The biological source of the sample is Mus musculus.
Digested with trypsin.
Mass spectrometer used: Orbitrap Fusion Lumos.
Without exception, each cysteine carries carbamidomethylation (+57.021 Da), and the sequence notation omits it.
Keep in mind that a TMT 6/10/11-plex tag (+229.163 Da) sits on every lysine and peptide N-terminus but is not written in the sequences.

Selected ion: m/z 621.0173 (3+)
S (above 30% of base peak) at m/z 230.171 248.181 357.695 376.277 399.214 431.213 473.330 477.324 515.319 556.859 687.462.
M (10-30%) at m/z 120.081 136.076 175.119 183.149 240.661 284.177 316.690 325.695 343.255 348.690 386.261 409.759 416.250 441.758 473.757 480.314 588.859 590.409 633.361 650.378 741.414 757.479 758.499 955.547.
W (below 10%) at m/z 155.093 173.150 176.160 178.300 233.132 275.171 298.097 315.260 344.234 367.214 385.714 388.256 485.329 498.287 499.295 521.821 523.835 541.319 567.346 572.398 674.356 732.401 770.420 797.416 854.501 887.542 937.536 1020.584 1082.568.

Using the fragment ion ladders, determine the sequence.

The precursor at m/z 621.0173, charge 3+, has a neutral mass of 1860.030 Da.

Take water plus a proton (19.018) as the start and read the y series from the C-terminus:
y1 376.277: +357.259 = K(+229.16)
y2 477.324: +101.047 = T
y3 590.409: +113.085 = L/I
y4 687.462: +97.053 = P
y5 758.499: +71.037 = A
y6 887.542: +129.043 = E
Mass difference, last y ion to MH+: 973.50 = a gap of unknown composition

b ladder, starting at 1.007 for a proton, read from the N-terminus:
b1 343.255: +342.248 = L/I with the terminal +229.16
b2 480.314: +137.059 = H
b3 567.346: +87.032 = S

The complement of y 887.542 lies 407.16 from b 567.346: a gap of unknown composition

Together the steps give LHS<407.16>EAPLTK, with each open stretch written as its mass. Any L could be I.

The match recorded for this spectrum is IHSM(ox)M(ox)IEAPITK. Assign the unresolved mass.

The gap of 407.16 is M(ox)M(ox)I, calculated 407.155.
Calculated mass 1860.025 Da; observed 1860.030 Da.

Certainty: near certain, 99%
Peak annotations: cleaved tag (230.171), b2++ (240.661), b3-H2O++ (275.171), b3++ (284.177), a1 (315.260), b1 (343.255), y4++ (344.234), b4-H2O++ (348.690), b4++ (357.695), y1 (376.277), b5++ (431.213), y2 (477.324), b2 (480.314), b3 (567.346), y3-H2O (572.398), y3 (590.409), y4 (687.462), y5 (758.499), b5-CH4SO (797.416), y6 (887.542)
Another precursor seems to contribute: WVPEITHHCPK (3+, m/z 621.35): y2 (473.330), b2 (515.319), y3 (633.361), b4 (741.414), y4 (770.420), b5 (854.501), b6 (955.547)